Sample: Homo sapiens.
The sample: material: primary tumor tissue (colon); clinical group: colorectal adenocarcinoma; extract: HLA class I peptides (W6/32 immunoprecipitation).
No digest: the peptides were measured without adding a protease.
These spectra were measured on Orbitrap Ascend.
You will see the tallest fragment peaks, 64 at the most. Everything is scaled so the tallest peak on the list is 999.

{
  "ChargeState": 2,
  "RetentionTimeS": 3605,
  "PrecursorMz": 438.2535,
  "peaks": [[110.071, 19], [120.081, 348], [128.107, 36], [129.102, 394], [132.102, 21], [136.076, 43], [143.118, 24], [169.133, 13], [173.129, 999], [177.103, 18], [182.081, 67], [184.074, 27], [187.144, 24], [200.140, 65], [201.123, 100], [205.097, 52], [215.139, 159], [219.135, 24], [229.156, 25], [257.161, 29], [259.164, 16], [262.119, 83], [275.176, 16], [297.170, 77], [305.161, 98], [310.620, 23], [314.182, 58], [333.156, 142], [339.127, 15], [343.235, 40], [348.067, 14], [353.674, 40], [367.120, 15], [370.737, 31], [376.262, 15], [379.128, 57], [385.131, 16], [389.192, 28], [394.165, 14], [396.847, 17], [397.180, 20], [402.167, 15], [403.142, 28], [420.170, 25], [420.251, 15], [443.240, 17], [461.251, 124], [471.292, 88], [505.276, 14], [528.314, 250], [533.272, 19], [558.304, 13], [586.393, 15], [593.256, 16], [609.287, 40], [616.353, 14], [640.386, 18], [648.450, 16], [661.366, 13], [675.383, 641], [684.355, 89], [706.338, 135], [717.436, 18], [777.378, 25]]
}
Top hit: SIFGGAKPV (prob. 0.99)
Formula: C41H66N10O11; Precursor error: +1.4 ppm; Cleavages seen: 5 of 8; From protein: Eukaryotic translation initiation factor 4B (EIF4B, P23588); Organism: Homo sapiens; Precursor neutral mass: 874.492 Da; Residues whose order the peaks leave open: S1-I2, G5-A6, P8-V9
Peak labels: y2 = 215.139; y3 = 343.235; y5 = 471.292; y6 = 528.314; y7 = 675.383; b2 = 201.123; b6 = 533.272; b7 = 661.366; a2 = 173.129; a6 = 505.276; int FG-CO = 177.103; int AK = 200.140; int FG = 205.097; int GAK = 257.161; int FGG = 262.119; int GGAK = 314.182; int FGGA = 333.156; imm. F = 120.081